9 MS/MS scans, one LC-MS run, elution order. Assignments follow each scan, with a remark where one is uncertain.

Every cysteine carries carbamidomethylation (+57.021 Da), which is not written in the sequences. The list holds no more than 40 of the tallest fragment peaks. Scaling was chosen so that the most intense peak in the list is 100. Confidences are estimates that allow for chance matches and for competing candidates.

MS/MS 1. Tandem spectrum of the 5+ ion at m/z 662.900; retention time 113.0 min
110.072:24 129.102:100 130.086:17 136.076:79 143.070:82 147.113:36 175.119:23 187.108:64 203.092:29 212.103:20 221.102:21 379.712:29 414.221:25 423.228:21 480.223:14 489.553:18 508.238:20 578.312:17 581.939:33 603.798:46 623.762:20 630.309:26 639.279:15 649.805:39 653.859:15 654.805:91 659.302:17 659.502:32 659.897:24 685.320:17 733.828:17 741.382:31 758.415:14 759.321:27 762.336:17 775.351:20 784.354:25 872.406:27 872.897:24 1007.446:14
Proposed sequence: DVNKQEEKNEDHTPNYAPANEKN(deam)GNYYK
Confidence in the match: 0.45
Other contenders: DVNKQEEKNEDHTPNYAPANEKNGN(deam)YYK (prob. 0.10); none of these (prob. 0.45)
The doubt is over which residue is modified.
Precursor neutral mass: 3309.464 Da
Peak annotations (top candidate): 147.113 y1, 759.321 y6, 649.805 y11++, 685.320 y12++, 872.406 y15++, 581.939 y15+++, 733.828 b12++, 489.553 b12+++, 784.354 b13++, 129.102 y1-H2O, 130.086 y1-NH3, 775.351 b13-H2O++, 187.108 a2, 659.302 parent-H2O^5, 659.502 parent-NH3^5, 212.103 internal-PN, 110.072 imm. H, 136.076 imm. Y

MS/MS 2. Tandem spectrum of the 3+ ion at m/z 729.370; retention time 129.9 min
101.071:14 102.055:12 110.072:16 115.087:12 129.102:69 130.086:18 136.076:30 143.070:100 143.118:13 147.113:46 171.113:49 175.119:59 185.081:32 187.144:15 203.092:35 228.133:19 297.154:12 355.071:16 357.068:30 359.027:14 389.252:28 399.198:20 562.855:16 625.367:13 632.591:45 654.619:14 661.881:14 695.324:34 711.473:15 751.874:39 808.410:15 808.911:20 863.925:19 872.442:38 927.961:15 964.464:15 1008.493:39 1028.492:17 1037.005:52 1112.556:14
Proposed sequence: LGGSQQLLNYKQEGRDHDK
Confidence in the match: 0.99
Other contenders: none close
Precursor neutral mass: 2185.088 Da
Peak annotations: 147.113 y1, 399.198 y3, 1112.556 y9, 695.324 y11++, 751.874 y12++, 808.410 y13++, 872.442 y14++, 1008.493 y17++, 1037.005 y18++, 171.113 b2, 228.133 b3, 129.102 y1-H2O, 130.086 y1-NH3, 863.925 y14-NH3++, 927.961 y15-NH3++, 1028.492 y18-NH3++, 297.154 b4-H2O, 143.118 a2, 101.071 imm. Q, 102.055 imm. E, 110.072 imm. H, 136.076 imm. Y, 808.911 y13++ iso1

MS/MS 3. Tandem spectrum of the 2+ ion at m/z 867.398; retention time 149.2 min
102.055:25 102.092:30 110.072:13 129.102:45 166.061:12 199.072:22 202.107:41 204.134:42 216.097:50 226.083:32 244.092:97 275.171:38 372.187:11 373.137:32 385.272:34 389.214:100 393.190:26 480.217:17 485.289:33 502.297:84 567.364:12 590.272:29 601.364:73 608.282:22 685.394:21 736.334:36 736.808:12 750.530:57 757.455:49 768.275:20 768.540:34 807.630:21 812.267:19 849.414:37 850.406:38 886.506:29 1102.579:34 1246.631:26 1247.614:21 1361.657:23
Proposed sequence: NEEDGSSEEGVVINAGK
Confidence in the match: 0.99
Other contenders: none close
Precursor neutral mass: 1732.781 Da
Peak annotations: 204.134 y2, 275.171 y3, 389.214 y4, 502.297 y5, 601.364 y6, 757.455 y8, 886.506 y9, 1102.579 y11, 1246.631 y13, 1361.657 y14, 244.092 b2, 373.137 b3, 129.102 y1-H2O, 372.187 y4-NH3, 226.083 b2-H2O, 216.097 a2, 102.055 imm. E

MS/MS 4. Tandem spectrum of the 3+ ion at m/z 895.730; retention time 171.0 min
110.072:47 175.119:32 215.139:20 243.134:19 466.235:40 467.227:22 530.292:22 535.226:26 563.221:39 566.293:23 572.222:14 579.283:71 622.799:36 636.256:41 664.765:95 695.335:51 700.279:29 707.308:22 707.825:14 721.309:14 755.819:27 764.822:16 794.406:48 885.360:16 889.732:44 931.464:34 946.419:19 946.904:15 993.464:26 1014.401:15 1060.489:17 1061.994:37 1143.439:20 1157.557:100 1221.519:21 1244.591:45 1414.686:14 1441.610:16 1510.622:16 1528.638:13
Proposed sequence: (pyro)-QEQGHHGQEEQGLSPEHVEVYER
Confidence in the match: 0.90
Other contenders: none close
Precursor neutral mass: 2684.168 Da
Peak annotations: 175.119 y1, 467.227 y3, 566.293 y4, 695.335 y5, 794.406 y6, 931.464 y7, 466.235 y7++, 1157.557 y9, 579.283 y9++, 1244.591 y10, 622.799 y10++, 1414.686 y12, 993.464 y17++, 1061.994 y18++, 563.221 b5, 700.279 b6, 885.360 b8, 1014.401 b9, 1143.439 b10, 572.222 b10++, 636.256 b11++, 664.765 b12++, 1441.610 b13, 721.309 b13++, 1528.638 b14, 764.822 b14++, 1510.622 b14-H2O, 755.819 b14-H2O++, 535.226 a5, 889.732 parent-H2O+++, 110.072 imm. H

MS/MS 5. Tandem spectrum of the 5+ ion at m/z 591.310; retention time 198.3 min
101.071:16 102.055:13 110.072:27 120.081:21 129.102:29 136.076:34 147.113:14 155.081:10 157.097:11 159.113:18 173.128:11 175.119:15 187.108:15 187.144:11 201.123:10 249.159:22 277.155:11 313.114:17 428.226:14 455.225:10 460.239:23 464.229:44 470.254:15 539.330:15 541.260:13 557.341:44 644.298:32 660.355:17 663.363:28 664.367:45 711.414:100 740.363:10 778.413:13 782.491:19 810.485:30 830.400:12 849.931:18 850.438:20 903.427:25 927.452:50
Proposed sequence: RVTISPGVQ(deam)SVEPTHHVTVPSVSEGSHK
Confidence in the match: 0.75
Other contenders: RVTISPGVQSVEPTHHVTVPSVSEGSHK at M+1 (prob. 0.15)
Either deamidation, or the instrument picked a heavier isotope.
Precursor neutral mass: 2951.514 Da
Peak annotations (top candidate): 147.113 y1, 428.226 y4, 644.298 y6, 830.400 y8, 927.452 y9, 464.229 y9++, 849.931 y16++, 557.341 b5, 711.414 b7, 810.485 b8, 129.102 y1-H2O, 455.225 y9-H2O++, 120.081 b2-NH3++, 539.330 b5-H2O, 782.491 a8, 155.081 internal-PG, 157.097 internal-GV, 159.113 internal-SV-CO, 173.128 internal-VT-CO, 187.108 internal-SV, 201.123 internal-VT, 102.055 imm. E, 110.072 imm. H, 850.438 y16++ iso1

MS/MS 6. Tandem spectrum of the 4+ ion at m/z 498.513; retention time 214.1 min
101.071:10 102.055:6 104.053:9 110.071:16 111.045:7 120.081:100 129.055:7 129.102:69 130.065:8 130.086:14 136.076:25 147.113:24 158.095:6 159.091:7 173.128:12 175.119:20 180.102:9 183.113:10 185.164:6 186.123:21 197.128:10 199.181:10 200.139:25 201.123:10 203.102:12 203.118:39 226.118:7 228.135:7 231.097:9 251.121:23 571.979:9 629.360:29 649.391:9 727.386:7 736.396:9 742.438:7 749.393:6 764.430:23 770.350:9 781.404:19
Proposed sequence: FMGDKDGQLEKLPQVSAK
Confidence in the match: 0.60
Other contenders: none of these (prob. 0.40)
Precursor neutral mass: 1990.023 Da
Peak annotations: 147.113 y1, 629.360 y6, 742.438 y7, 129.102 y1-H2O, 130.086 y1-NH3, 200.139 y2-H2O, 201.123 y2-NH3, 251.121 a2, 101.071 imm. Q, 102.055 imm. E, 104.053 imm. M, 120.081 imm. F

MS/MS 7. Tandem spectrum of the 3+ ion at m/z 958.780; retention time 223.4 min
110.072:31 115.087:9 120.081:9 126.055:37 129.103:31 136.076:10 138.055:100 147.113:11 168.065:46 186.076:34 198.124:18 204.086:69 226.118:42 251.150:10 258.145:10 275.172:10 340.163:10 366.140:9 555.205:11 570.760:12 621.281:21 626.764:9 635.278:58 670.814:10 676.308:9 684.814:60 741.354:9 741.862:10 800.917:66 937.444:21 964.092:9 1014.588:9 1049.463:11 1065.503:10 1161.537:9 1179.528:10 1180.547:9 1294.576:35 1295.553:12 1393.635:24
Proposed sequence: PQNYQDSLGHEVIVN(deam)NQCSTNSLQK
Confidence in the match: 0.55
Other contenders: PQNYQDSLGHEVIVNN(deam)QCSTNSLQK (prob. 0.40)
The doubt is over which residue is modified.
Precursor neutral mass: 2873.318 Da
Peak annotations (top candidate): 147.113 y1, 275.172 y2, 937.444 y8, 1065.503 y9, 1179.528 y10, 1294.576 y11, 1393.635 y12, 226.118 b2, 340.163 b3, 570.760 b10++, 635.278 b11++, 684.814 b12++, 741.354 b13++, 1049.463 b18++, 129.103 y1-H2O, 258.145 y2-NH3, 1161.537 y10-H2O, 626.764 b11-NH3++, 676.308 b12-NH3++, 198.124 a2, 110.072 imm. H, 136.076 imm. Y

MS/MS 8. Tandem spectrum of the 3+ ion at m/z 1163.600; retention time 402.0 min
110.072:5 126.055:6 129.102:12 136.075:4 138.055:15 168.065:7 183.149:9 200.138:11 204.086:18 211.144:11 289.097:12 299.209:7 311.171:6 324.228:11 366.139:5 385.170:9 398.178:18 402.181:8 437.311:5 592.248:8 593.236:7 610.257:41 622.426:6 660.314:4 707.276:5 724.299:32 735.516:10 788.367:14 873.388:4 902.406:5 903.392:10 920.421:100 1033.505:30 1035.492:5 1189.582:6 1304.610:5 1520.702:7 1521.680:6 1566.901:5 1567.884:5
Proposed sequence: AKVPIIITSASVDSAICQLSEDGVLPVNPDHQN at M+1
Confidence in the match: 0.90
Other contenders: none close
Precursor neutral mass: 3487.778 Da (M+1 peak)
Peak annotations: 398.178 y3, 610.257 y5, 724.299 y6, 920.421 y8, 1033.505 y9, 1189.582 y11, 1304.610 y12, 1520.702 y14, 200.138 b2, 299.209 b3, 622.426 b6, 735.516 b7, 1566.901 b16, 592.248 y5-H2O, 593.236 y5-NH3, 707.276 y6-NH3, 902.406 y8-H2O, 903.392 y8-NH3, 183.149 internal-PI-CO, 211.144 internal-PI, 289.097 internal-CQ, 311.171 internal-PVN, 324.228 internal-PII, 402.181 internal-ICQ, 437.311 internal-PIII, 110.072 imm. H

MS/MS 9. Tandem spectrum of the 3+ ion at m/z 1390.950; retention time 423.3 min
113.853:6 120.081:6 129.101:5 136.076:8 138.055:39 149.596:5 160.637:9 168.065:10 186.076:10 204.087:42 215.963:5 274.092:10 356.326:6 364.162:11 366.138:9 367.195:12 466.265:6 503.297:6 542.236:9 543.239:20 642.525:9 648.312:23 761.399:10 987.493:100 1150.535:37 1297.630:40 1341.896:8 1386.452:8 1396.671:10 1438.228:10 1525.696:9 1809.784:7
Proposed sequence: EDENSPCAHEALLDEDTLFCQGLEVFYPELGNIGCK at M+1
Confidence in the match: 0.40
Other contenders: EDEN(deam)SPCAHEALLDEDTLFCQGLEVFYPELGNIGCK (prob. 0.15); EDENSPCAHEALLDEDTLFCQ(deam)GLEVFYPELGNIGCK (prob. 0.05); none of these (prob. 0.40)
Precursor neutral mass: 4169.828 Da (M+1 peak)
Peak annotations (top candidate): 364.162 y3, 648.312 y6, 761.399 y7, 987.493 y9, 1150.535 y10, 1297.630 y11, 1396.671 y12, 129.101 y1-H2O, 120.081 imm. F, 136.076 imm. Y

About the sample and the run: Derived from Homo sapiens. Sample details: material: ejaculated spermatozoa. Fragmentation method: HCD.